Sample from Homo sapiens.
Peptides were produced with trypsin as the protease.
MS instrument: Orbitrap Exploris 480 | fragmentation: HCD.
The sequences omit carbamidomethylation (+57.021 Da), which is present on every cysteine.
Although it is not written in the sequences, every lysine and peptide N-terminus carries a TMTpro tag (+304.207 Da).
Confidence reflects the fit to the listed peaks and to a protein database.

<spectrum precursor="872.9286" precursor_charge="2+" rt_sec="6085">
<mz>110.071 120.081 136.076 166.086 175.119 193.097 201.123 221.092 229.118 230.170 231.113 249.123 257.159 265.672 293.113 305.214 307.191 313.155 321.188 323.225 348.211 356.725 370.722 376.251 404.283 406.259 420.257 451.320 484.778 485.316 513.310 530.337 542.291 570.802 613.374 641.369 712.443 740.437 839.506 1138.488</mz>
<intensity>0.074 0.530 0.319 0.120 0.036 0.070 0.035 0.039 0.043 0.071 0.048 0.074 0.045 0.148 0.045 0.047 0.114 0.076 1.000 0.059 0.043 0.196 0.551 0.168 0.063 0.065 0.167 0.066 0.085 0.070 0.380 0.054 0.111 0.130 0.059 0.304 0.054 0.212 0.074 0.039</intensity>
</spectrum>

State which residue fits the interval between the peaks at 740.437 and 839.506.
A residue mass of 99.068, that of valine (V), matches the observed gap of 99.069.

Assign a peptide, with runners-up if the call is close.
AHQVVEDGYEFF (prob. 99%)

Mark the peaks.
  110.07 imm(H)
  120.08 imm(F)
  136.08 imm(Y)
  166.09 y1
  193.10 internal GY-CO
  201.12 internal VE-CO
  221.09 internal GY
  229.12 internal VE
  293.11 internal YE
  305.21 tag ion
  313.16 y2
  376.25 b1
  484.78 b6++
  485.32 a2
  513.31 b2
  542.29 b7++
  570.80 b8++
  613.37 a3
  641.37 b3
  712.44 a4
  740.44 b4
  839.51 b5

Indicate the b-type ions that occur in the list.
b1, b2, b3, b4, b5, b6, b7 and b8.